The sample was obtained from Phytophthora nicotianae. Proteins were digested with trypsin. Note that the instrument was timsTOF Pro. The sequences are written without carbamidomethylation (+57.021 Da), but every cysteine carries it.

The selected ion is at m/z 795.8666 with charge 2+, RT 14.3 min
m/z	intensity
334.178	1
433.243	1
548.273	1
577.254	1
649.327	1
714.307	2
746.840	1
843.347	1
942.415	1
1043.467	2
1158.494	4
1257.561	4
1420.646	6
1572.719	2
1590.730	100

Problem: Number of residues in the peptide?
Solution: Its length is 14 residues.

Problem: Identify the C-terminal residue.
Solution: K, that is, lysine.

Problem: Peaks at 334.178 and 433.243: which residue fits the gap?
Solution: The residue matching the gap of 99.065 is valine (V), residue mass 99.068.

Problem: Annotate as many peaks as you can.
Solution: 334.178 = b3; 433.243 = b4; 548.273 = b5; 577.254 = y5; 649.327 = b6; 714.307 = y6; 843.347 = y7; 942.415 = y8; 1043.467 = y9; 1158.494 = y10; 1257.561 = y11; 1420.646 = y12; 1590.730 = prec

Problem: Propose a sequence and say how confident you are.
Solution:
- VAYVDTVEHEDGEK | 0.99

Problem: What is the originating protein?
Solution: 1,3-beta-glucan synthase (L917_03499, W2LSR4), residues 1049 to 1062; number of other genes with the same peptide: 3.

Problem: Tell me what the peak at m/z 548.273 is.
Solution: The ion b5 gives the peak at m/z 548.273; it corresponds to the first 5 residues (VAYVD), charge 1+.